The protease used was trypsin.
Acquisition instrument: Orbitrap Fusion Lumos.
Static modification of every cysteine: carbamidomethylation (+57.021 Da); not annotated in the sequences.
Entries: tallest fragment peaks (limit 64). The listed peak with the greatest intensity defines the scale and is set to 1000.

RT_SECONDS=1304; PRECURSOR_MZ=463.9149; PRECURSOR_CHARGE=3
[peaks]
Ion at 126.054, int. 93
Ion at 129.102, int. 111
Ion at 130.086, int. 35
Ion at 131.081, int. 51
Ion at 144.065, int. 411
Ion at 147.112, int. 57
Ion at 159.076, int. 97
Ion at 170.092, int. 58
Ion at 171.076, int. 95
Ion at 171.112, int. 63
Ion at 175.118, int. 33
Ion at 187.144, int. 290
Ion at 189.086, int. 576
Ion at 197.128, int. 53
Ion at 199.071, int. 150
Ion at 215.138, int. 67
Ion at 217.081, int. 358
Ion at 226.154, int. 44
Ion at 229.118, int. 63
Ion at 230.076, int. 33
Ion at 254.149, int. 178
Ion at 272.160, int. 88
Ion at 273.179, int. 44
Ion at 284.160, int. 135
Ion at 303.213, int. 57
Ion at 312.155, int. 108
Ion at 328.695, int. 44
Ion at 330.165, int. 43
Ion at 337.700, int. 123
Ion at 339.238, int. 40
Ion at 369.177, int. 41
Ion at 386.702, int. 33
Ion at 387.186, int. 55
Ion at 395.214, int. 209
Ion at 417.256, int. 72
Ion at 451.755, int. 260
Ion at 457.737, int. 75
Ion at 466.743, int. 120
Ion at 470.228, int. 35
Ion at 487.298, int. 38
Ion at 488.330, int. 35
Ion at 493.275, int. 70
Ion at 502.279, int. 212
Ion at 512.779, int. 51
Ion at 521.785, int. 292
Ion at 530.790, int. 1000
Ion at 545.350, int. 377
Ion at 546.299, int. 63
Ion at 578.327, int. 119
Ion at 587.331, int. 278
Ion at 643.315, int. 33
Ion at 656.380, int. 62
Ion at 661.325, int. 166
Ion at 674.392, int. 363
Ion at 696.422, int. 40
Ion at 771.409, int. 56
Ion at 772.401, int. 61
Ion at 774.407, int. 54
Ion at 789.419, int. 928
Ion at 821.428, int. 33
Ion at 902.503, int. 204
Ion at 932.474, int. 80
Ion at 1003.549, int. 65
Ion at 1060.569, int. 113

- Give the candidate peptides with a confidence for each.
  DTIGTIDEGGKRK
ID confidence: very high
Competing matches: nothing close

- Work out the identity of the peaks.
  y1-H2O: 129.102
y1-NH3: 130.086
int GT-CO: 131.081
y1: 147.112
int GT: 159.076
int IG: 171.112
int TI-CO: 187.144
a2: 189.086
int TI-H2O: 197.128
b2-H2O: 199.071
int TI: 215.138
b2: 217.081
int ID: 229.118
int TIG-H2O: 254.149
int TIG: 272.160
y5++: 273.179
y2: 303.213
b3-H2O: 312.155
y6-H2O++: 328.695
b3: 330.165
y6++: 337.700
b4-H2O: 369.177
y7-NH3++: 386.702
b4: 387.186
y7++: 395.214
y8++: 451.755
b5-H2O: 470.228
y4: 488.330
y9-H2O++: 493.275
y9++: 502.279
y10-H2O++: 521.785
y10++: 530.790
y5: 545.350
y11-H2O++: 578.327
y11++: 587.331
y6-H2O: 656.380
y6: 674.392
y7-H2O: 771.409
y7: 789.419
y8: 902.503
y9: 1003.549
y10: 1060.569

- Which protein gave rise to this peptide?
  4Fe-4S ferredoxin, iron-sulfur binding domain protein (Fjoh_2539, A5FGW2), residues 11 to 23.

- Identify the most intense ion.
  The peak at m/z 530.790 is y10++: the last 10 residues (GTIDEGGKRK), charge 2+.

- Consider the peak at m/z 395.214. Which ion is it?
  Peak m/z 395.214 -> y7++: the last 7 residues (DEGGKRK), charge 2+.

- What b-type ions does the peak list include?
  b2, b3 and b4.